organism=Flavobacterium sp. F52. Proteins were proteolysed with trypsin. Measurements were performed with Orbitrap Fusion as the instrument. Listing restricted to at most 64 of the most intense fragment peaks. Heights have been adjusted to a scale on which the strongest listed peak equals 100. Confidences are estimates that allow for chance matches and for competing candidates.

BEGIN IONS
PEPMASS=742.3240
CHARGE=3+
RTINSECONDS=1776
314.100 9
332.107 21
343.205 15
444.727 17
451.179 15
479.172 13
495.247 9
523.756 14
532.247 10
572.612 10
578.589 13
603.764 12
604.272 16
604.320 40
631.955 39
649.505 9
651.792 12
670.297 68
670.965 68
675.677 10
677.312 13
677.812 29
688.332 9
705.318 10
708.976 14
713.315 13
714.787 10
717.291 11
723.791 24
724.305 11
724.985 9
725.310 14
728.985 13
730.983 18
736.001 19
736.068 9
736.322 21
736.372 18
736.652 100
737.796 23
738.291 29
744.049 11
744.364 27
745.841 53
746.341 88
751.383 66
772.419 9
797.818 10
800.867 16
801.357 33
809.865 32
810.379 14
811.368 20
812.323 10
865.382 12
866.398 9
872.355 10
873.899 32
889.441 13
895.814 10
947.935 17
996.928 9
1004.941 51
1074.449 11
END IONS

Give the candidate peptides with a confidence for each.
SEDFQQHFC[Carbamidomethyl]GTHFFNPAR, 99%

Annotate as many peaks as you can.
343.205 y3 +PAR
604.320 y5 +FN
751.383 y6 +F
444.727 y7++ +H
495.247 y8++ +T
523.756 y9++ +G
677.312 y11++ +FC[Carbamidomethyl]
745.841 y12++ +H
809.865 y13++ +Q
873.899 y14++ +Q
631.955 y15+++ +F
1004.941 y16++ +D
670.297 y16+++
713.315 y17+++ +E
332.107 b3 +SED
479.172 b4 +F
872.355 b7 +QQH
737.796 b12++
800.867 y13-H2O++
801.357 y13-NH3++
865.382 y14-NH3++
314.100 b3-H2O
717.291 b6-H2O
451.179 a4
736.322 prec-H2O+++
736.652 prec-NH3+++
738.291 b12++ M+1
746.341 y12++ M+1